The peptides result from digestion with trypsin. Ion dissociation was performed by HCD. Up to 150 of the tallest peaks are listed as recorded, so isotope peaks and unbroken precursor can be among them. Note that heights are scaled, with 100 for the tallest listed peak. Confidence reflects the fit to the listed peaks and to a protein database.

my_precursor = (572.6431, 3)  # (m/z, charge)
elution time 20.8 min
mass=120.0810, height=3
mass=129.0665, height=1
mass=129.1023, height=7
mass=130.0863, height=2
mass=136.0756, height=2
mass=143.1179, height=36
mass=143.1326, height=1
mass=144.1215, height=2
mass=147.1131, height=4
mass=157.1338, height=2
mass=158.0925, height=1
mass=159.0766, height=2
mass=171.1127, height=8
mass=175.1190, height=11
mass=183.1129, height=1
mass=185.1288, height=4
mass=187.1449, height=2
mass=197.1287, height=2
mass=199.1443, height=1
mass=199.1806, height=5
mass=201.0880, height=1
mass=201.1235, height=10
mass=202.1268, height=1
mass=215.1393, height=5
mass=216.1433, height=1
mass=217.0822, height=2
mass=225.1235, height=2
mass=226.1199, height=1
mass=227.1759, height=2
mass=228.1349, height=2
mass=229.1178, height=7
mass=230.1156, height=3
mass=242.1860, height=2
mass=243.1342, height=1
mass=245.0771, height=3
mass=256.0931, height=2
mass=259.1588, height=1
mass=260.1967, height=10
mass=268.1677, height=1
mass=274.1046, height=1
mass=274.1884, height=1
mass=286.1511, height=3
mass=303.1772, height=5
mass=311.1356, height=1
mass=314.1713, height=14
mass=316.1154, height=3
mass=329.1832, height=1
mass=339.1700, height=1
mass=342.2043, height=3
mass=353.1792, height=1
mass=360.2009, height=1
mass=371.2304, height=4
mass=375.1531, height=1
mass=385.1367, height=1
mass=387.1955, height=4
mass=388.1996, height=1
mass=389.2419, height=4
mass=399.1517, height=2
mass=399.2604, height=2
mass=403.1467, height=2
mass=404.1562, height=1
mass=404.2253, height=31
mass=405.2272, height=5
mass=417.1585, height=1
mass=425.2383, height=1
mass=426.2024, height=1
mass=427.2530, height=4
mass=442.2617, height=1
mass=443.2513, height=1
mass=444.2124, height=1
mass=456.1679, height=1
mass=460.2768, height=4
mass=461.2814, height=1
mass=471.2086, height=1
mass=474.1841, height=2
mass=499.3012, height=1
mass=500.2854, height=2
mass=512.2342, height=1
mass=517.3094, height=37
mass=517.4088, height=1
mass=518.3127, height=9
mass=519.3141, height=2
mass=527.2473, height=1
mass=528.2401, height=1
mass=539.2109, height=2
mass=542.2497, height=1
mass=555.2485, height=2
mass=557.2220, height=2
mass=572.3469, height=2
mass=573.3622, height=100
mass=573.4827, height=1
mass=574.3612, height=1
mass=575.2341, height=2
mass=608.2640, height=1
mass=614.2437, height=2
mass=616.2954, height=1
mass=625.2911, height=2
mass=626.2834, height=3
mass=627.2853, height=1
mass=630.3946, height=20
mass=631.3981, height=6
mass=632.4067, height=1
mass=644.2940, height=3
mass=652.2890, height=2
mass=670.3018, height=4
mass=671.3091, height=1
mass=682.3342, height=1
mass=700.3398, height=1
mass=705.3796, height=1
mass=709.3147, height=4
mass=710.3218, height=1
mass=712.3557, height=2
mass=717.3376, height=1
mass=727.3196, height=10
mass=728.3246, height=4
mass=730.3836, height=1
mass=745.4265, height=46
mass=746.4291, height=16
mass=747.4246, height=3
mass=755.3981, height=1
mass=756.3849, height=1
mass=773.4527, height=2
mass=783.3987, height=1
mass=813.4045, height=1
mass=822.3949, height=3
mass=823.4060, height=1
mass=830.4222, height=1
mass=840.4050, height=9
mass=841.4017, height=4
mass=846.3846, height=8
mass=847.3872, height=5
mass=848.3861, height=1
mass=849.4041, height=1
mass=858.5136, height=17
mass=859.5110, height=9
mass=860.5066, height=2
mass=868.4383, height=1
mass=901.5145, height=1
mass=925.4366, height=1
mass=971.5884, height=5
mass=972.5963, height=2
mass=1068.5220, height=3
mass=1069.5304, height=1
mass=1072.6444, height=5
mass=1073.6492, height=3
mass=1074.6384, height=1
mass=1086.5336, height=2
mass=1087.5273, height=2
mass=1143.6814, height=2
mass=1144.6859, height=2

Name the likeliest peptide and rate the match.
1. GIGTDEATIIDIITQR | 0.99

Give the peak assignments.
143.1179 a2, 144.1215 a2 M+1, 158.0925 y1-NH3, 159.0766 int GT, 171.1127 b2, 175.1190 y1, 187.1449 int TI-CO, 197.1287 int TI-H2O, 199.1806 int II-CO, 201.0880 int EA, 201.1235 int ID-CO, 202.1268 int ID-CO M+1, 215.1393 int TI, 216.1433 int TI M+1, 217.0822 int TD, 227.1759 int II, 228.1349 b3, 229.1178 int ID, 230.1156 int TQ, 245.0771 int DE, 256.0931 int GTD-H2O, 259.1588 y4++, 274.1046 int GTD, 286.1511 y2-NH3, 303.1772 y2, 316.1154 int DEA, 329.1832 b4, 342.2043 int IID, 387.1955 y3-NH3, 388.1996 y3-NH3 M+1, 399.2604 int ATII, 403.1467 int GTDE, 404.2253 y3, 405.2272 y3 M+1, 426.2024 b5-H2O, 443.2513 int TIID, 444.2124 b5, 499.3012 y4-H2O, 500.2854 y4-NH3, 517.3094 y4, 518.3127 y4 M+1, 519.3141 y4 M+2, 555.2485 b6-H2O, 616.2954 a7, 626.2834 b7-H2O, 627.2853 b7-H2O M+1, 630.3946 y5, 631.3981 y5 M+1, 632.4067 y5 M+2, 644.2940 b7, 727.3196 b8-H2O, 728.3246 b8-H2O M+1, 745.4265 y6, 746.4291 y6 M+1, 840.4050 b9-H2O, 841.4017 b9-H2O M+1, 858.5136 y7, 859.5110 y7 M+1, 860.5066 y7 M+2, 971.5884 y8, 972.5963 y8 M+1, 1068.5220 b11-H2O, 1069.5304 b11-H2O M+1, 1072.6444 y9, 1073.6492 y9 M+1, 1086.5336 b11, 1087.5273 b11 M+1, 1143.6814 y10, 1144.6859 y10 M+1